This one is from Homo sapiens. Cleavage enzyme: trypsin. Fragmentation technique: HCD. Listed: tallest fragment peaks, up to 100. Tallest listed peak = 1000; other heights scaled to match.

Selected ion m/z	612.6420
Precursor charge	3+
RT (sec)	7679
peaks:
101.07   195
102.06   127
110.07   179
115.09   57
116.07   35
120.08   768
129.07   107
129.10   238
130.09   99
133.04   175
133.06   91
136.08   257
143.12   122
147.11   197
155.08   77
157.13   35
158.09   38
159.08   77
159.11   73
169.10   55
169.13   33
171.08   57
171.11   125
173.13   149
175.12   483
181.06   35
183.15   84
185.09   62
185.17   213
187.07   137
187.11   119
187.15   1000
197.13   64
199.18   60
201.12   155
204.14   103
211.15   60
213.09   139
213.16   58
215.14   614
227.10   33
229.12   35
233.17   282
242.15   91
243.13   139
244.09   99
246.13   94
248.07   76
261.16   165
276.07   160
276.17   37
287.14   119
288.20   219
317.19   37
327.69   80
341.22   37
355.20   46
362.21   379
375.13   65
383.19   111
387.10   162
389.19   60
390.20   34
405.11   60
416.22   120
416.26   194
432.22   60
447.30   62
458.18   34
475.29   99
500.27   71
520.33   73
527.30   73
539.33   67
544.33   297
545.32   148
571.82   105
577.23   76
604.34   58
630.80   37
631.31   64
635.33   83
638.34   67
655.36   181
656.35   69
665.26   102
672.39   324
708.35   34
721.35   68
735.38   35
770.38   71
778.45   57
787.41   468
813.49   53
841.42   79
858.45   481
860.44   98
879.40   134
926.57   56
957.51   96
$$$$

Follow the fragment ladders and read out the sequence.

In neutral form, the 3+ precursor at m/z 612.6420 has a mass of 1834.904 Da.

Series: y; read from: C-terminus; start: water plus a proton (19.018):
y1 175.12: +156.10 = R
y2 288.20: +113.08 = L/I
y3 416.26: +128.06 = Q
y4 544.33: +128.07 = Q
y5 672.39: +128.06 = Q
y6 787.41: +115.02 = D
y7 858.45: +71.04 = A
y8 957.51: +99.06 = V
End of the y ladder to MH+: 878.40 = a gap that this step does not resolve

b-ion ladder, read starting at the N-terminus, from a single proton (1.007):
b2 215.14: +214.13 = a gap (could be L/I + T, in either order)
b3 362.21: +147.07 = F
b4 475.29: +113.08 = L/I
b5 604.34: +129.05 = perhaps E
b7 879.40: +275.06 = a gap (could be C(+57.02) + D, in either order)

The steps fix [214.13 Da]FL[129.05 Da][275.06 Da]VADQQQLR, where a mass stands for residues that they leave open. Any L could be I.

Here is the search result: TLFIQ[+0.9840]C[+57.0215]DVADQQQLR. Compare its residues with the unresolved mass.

214.13: TL, 214.132 by calculation
129.05: Q[+0.9840], 129.043 by calculation
275.06: C[+57.0215]D, 275.058 by calculation
Whole peptide: calculated 1834.888 Da, measured 1834.904.

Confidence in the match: 99%
Fragment annotation:
- a2, 187.15
- immonium F, 120.08
- b2, 215.14
- y1, 175.12
- y7, 858.45
- y6, 787.41
- b3, 362.21
- y5, 672.39
- y4, 544.33
- int(LF-CO), 233.17
- y2, 288.20
- immonium Q, 101.07
- y3, 416.26
- y5-NH3, 655.36
- immonium C(cam), 133.04
- int(LF), 261.16
- int(C[+57.0215]D), 276.07
- int(IQ[+0.9840]), 243.13
- int(AD), 187.07
- b7, 879.40
- int(VA), 171.11
- int(VA-CO), 143.12
- b4, 475.29
- int(DQ), 244.09
- y8, 957.51
- int(QL), 242.15
- y7-NH3, 841.42
- int(AD-CO), 159.08
- int(C[+57.0215]D-CO), 248.07
- y4-NH3, 527.30
- y6-NH3, 770.38
- int(C[+57.0215]DV), 375.13
- b2-H2O, 197.13
- a4, 447.30
- int(Q[+0.9840]C[+57.0215]D), 405.11
- b5, 604.34
- y1-NH3, 158.09
- int(FIQ[+0.9840]), 390.20